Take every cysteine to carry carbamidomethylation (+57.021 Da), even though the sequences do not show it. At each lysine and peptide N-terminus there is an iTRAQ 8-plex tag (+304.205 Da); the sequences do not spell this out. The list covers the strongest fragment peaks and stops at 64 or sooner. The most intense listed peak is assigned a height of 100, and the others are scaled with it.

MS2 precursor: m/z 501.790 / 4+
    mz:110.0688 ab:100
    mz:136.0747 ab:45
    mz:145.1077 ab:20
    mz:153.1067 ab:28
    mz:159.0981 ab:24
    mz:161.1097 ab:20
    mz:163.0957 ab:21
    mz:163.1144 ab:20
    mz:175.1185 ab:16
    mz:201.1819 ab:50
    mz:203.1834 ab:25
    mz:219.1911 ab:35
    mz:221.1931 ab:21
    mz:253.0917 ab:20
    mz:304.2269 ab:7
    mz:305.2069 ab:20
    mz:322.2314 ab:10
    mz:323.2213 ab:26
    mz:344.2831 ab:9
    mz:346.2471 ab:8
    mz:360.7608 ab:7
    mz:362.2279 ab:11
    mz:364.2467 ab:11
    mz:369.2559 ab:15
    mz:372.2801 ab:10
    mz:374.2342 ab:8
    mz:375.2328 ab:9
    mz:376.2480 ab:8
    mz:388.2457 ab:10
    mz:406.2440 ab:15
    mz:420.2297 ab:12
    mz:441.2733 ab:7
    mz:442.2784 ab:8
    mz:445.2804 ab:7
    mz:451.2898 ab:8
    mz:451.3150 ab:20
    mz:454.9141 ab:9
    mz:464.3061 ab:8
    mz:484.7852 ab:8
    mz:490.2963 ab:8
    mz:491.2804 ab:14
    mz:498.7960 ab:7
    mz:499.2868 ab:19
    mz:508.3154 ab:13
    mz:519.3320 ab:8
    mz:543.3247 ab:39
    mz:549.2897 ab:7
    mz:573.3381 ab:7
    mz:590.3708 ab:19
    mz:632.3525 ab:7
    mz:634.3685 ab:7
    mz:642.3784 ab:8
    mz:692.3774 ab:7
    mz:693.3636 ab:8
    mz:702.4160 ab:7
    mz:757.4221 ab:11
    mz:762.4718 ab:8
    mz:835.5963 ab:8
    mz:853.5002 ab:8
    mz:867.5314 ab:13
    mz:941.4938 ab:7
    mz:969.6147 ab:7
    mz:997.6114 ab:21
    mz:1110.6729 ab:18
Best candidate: KMEIHDVPAVTR [98%]
Chemical formula: C74[13C]14H150N24[15N]2O24S
Cleavages seen: 7 of 11
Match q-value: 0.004
Stretches of unproven order: M2-E3, D6-V7, P8-A9, V10-T11
Assignments: 175.1185 [y1] | 375.2328 [y3] | 543.3247 [y5] | 757.4221 [y7] | 369.2559 [b1^2+] | 997.6114 [b3] | 1110.6729 [b4] | 490.2963 [b3-H2O^2+] | 969.6147 [a3] | 110.0688 [imm H]

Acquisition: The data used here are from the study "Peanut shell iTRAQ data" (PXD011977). organism=Arachis hypogaea. Recorded for this sample: run type: fraction series; material: shell; extract: high-pH reversed-phase peptide fraction; itraq channels: mixed treatment conditions. The digesting enzyme was trypsin. What were the spectra measured on? TripleTOF 5600.